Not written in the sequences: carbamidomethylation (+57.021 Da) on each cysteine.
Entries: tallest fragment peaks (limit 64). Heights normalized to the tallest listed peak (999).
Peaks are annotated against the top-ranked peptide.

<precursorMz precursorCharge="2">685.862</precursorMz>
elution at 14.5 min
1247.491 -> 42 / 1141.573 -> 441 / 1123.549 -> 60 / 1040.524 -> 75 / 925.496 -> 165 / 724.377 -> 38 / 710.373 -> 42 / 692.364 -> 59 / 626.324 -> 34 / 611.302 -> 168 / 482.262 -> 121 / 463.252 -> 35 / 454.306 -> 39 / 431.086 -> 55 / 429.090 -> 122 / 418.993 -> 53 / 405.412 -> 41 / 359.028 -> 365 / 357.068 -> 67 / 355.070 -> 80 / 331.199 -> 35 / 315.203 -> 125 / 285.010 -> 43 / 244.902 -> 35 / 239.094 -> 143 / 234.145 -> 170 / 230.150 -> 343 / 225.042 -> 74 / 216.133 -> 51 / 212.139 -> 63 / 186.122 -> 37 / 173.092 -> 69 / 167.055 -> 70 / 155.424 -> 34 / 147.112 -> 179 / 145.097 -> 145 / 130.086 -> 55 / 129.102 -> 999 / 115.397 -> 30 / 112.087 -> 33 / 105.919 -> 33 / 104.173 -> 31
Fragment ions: 147.112: y1 +K, 234.145: y2 +S, 482.262: y4 +FT, 611.302: y5 +E, 710.373: y6 +V, 925.496: y8 +SK, 463.252: y8++, 1040.524: y9 +D, 1141.573: y10 +T, 230.150: b2 +TK, 331.199: b3 +T, 129.102: y1-H2O, 130.086: y1-NH3, 216.133: y2-H2O, 692.364: y6-H2O, 212.139: b2-H2O, 315.203: internal SKV
Best hit: TKTDSKVEFTSK
Match probability: 99%
Competing matches: n/a
Backbone bonds with an ion: 8 of 11
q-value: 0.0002
Source protein: VDAC2 (MEDL_32492, A0A8S3SPQ5)
Location: 71-82
Protein's organism: Mytilus edulis
Neutral mass: 1369.709 Da
Residues the ladder does not order: T1-K2, S5-K6, F9-T10

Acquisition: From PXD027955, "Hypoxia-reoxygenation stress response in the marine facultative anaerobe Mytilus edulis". The analysed material came from Mytilus edulis. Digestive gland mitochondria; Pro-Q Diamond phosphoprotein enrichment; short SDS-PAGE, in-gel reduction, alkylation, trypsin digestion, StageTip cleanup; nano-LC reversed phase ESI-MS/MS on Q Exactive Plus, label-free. Recorded for this sample: material: digestive gland mitochondria; extract: phosphoprotein enrichment; treatment: normoxic control. Protease used: trypsin.